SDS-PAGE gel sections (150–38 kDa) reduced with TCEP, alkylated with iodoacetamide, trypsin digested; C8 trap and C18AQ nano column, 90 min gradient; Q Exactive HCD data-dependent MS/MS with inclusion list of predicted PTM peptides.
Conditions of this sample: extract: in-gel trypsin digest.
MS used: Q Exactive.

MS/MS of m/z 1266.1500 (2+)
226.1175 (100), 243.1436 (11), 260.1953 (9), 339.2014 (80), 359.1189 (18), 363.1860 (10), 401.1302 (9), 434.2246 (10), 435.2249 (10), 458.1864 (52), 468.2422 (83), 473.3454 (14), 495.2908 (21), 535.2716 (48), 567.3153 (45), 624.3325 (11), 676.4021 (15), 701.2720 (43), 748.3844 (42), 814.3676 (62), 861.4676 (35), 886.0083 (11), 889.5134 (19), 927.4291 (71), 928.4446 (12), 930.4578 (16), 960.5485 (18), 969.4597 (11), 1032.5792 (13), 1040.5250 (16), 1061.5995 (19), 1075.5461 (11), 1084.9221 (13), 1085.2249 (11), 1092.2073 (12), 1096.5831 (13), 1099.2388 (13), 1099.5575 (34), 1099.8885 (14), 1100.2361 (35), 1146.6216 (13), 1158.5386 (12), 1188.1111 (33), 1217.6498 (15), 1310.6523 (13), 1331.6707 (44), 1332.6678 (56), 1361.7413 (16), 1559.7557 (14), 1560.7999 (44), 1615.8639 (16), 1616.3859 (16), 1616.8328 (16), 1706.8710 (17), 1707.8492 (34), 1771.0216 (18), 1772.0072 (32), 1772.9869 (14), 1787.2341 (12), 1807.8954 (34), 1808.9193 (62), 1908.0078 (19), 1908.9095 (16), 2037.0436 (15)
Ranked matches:
1. GVPQIEVTFDIDAN[Deamidated]GILNVTATDK (near certain, 99%)
PTMs: deamidation on N14
Calculated mass: 2530.2803 Da
Error: +2.0 ppm
Share of listed intensity explained: 42%
Bond coverage: 15 of 23
Precursor neutral mass: 2530.285 Da
Order not fixed by the main ion series: G1-V2, P3-Q4, D10-I11, N14-I16, N18-V19, T22-K24
Fragment ions:
int. PQI: 339.2014
int. DAN[Deamidated]G: 359.1189
y3: 363.1860
y4: 434.2246
int. PQIE: 468.2422
b5: 495.2908
y5: 535.2716
int. PQIEV: 567.3153
b6: 624.3325
y7: 748.3844
y8: 861.4676
y20²⁺: 1075.5461
y11: 1146.6216
y22²⁺: 1188.1111
y12: 1217.6498
y13: 1332.6678
y15: 1560.7999
y16: 1707.8492
y17: 1808.9193
y18: 1908.0078
y19: 2037.0436